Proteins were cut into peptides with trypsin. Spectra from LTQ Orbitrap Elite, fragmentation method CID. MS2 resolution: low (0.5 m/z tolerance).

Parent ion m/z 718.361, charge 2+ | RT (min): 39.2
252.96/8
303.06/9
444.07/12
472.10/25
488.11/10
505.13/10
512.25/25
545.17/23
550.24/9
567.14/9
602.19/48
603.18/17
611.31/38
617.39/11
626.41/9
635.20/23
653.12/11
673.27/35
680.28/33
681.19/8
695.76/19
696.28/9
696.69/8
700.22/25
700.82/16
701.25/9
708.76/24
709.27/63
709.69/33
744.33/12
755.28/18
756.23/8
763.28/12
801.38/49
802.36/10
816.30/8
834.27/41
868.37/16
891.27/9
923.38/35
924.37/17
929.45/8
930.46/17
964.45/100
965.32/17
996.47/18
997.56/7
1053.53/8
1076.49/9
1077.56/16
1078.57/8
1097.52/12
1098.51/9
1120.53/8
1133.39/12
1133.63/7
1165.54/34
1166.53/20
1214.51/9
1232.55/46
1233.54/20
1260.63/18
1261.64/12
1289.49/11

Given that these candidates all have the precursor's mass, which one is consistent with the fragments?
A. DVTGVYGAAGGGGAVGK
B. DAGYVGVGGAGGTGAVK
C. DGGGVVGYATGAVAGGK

A: DVTGVYGAAGGGGAVGK. Tally of matched b and y ions: 18 for A, 2 for B and 2 for C.

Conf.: 99%
Marked peaks:
* 303.06 = y_3
* 444.07 = a_5
* 472.10 = b_5
* 488.11 = y_6
* 545.17 = y_7
* 602.19 = y_8
* 603.18 = y_8 13C
* 611.31 = y_15++
* 635.20 = b_6
* 673.27 = y_9
* 709.27 = precursor-H2O++
* 744.33 = y_10
* 763.28 = b_8
* 801.38 = y_11
* 802.36 = y_11 13C
* 816.30 = b_9-H2O
* 834.27 = b_9
* 891.27 = b_10
* 964.45 = y_12
* 965.32 = y_12 13C
* 1120.53 = y_14
* 1133.39 = b_14
* 1214.51 = b_15-H2O
* 1232.55 = b_15
* 1233.54 = b_15 13C
* 1289.49 = b_16